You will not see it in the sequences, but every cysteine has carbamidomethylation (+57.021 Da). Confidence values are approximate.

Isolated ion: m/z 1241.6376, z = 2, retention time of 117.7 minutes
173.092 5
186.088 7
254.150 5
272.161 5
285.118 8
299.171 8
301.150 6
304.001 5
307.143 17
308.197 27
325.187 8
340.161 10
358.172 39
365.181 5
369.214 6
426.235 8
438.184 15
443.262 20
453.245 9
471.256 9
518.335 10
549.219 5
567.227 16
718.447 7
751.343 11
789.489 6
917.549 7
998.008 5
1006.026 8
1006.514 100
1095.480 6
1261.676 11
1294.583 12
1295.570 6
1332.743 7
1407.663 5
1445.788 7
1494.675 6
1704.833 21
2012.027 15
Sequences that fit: {"TAQGIPPLPLSLAQTQN(+0.98)AIEMCK": 0.95}
Modifications: deamidation on N17; Monoisotopic mass: 2481.2607 Da; Error: -0.0 ppm; Bonds covered: 12 of 22; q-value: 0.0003; Organism: Helicobacter cinaedi; Order not fixed by the main ion series: T1-A2, P6-L8, P9-S11, A13-Q14, T15-N17, A18-I19, C22-K23
Ion assignments: b2+ 173.092 | QG internal 186.088 | SLA-H2O internal 254.150 | SLA internal 272.161 | QGI internal 299.171 | b3+ 301.150 | y2+ 307.143 | IPP internal 308.197 | b4-H2O+ 340.161 | b4+ 358.172 | y3+ 438.184 | a5+ 443.262 | b5-H2O+ 453.245 | b5+ 471.256 | PPLPL internal 518.335 | y4-H2O+ 549.219 | y4+ 567.227 | y6+ 751.343 | y18-NH3++ 998.008 | y18++ 1006.514 | y9+ 1095.480 | y11+ 1294.583 | y12+ 1407.663 | y15+ 1704.833 | y18+ 2012.027

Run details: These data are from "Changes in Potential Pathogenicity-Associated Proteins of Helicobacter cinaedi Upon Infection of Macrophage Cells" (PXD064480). Sampled organism(s): Helicobacter cinaedi CCUG 18818 = ATCC BAA-847. Sample conditions: strain: ATCC BAA-847. Proteins were digested with trypsin. Instrument used: Q Exactive HF.